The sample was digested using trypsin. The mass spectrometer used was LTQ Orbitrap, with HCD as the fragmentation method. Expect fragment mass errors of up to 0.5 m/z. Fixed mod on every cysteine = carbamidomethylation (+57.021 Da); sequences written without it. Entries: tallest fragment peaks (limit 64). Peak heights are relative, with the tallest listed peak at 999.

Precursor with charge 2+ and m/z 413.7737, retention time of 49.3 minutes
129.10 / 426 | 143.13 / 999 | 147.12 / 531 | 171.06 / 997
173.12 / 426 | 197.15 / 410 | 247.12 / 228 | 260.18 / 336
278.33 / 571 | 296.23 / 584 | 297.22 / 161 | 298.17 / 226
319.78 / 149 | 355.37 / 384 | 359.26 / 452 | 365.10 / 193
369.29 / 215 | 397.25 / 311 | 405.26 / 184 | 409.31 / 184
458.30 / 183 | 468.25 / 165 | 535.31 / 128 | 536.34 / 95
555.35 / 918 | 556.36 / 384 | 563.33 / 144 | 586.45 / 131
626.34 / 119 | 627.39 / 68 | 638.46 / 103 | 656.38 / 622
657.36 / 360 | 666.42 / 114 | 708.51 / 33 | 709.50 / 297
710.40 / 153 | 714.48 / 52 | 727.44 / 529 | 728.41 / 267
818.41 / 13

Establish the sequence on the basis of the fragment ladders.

The uncharged mass of the precursor at m/z 413.7737 (2+) is 825.533 Da.

The y series goes from the C-terminus, and its starting value is water plus a proton (19.018):
y1 147.12: +128.10 = K/Q
y2 260.18: +113.06 = L/I
y3 359.26: +99.08 = V
y4 458.30: +99.04 = V
y5 555.35: +97.05 = P
y6 656.38: +101.03 = T
y7 727.44: +71.06 = A
Gap between the last y ion and the whole peptide (MH+): 99.10 = V

Beginning at a proton (1.007), read the b ions from the N-terminus:
b2 171.06: +170.05 = a gap that may be A + V, or G + L/I (this step gives no order)
b4 369.29: +198.23 = a gap that may be P + T, or V + V (this step gives no order)
b5 468.25: +98.96 = V
From the end of the b ladder to the whole peptide (MH+, less water): 340.28 = an unassigned stretch

The peptide comes out as VATPVVLK, calculated mass 825.532 Da. The masses do not tell L from I or K from Q, so that choice is not read from the ladders.

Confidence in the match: high, 99%
Peak annotations: [(143.13, "a2+"), (171.06, "b2+"), (555.35, "y5+"), (656.38, "y6+"), (278.33, "y5++"), (147.12, "y1+"), (727.44, "y7+"), (359.26, "y3+"), (129.10, "y1-H2O+"), (556.36, "y5+ M+1"), (260.18, "y2+"), (709.50, "y7-H2O+"), (728.41, "y7+ M+1"), (369.29, "b4+"), (458.30, "y4+"), (468.25, "b5+"), (319.78, "y6-H2O++"), (638.46, "y6-H2O+")]